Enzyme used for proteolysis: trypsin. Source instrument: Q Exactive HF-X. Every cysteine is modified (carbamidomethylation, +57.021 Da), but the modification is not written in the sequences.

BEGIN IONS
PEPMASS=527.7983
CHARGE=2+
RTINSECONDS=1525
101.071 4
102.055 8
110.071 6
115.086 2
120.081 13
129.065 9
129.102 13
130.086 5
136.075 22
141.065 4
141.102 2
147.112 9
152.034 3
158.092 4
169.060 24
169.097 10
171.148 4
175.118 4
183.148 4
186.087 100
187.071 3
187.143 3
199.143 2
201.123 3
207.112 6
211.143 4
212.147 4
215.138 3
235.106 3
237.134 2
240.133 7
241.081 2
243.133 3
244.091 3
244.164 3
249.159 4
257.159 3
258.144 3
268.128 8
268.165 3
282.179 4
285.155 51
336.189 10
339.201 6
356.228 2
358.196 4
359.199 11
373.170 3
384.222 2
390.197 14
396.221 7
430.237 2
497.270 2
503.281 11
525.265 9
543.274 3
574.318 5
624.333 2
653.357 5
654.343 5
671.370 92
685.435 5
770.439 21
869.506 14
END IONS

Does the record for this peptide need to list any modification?
No modifications to list.

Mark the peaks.
imm(Q) (101.071) | imm(E) (102.055) | y1-H2O (129.102) | y1-NH3 (130.086) | internal PA-CO (141.102) | y1 (147.112) | a2 (158.092) | b2-NH3 (169.060) | internal PA (169.097) | internal VV-CO (171.148) | b2 (186.087) | internal VV (199.143) | internal NE (244.091) | a3 (257.159) | y2-H2O (258.144) | b3-NH3 (268.128) | internal VPA (268.165) | internal PAL (282.179) | b3 (285.155) | y6^2 (336.189) | a4 (356.228) | y3-NH3 (373.170) | b4 (384.222) | y3 (390.197) | internal PALN (396.221) | y4 (503.281) | internal PALNE (525.265) | y5 (574.318) | y6-H2O (653.357) | y6-NH3 (654.343) | y6 (671.370) | y7 (770.439) | y8 (869.506)

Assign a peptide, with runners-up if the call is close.
GQVVPALNEK, probability 99%

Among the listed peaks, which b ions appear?
b2, b3 and b4.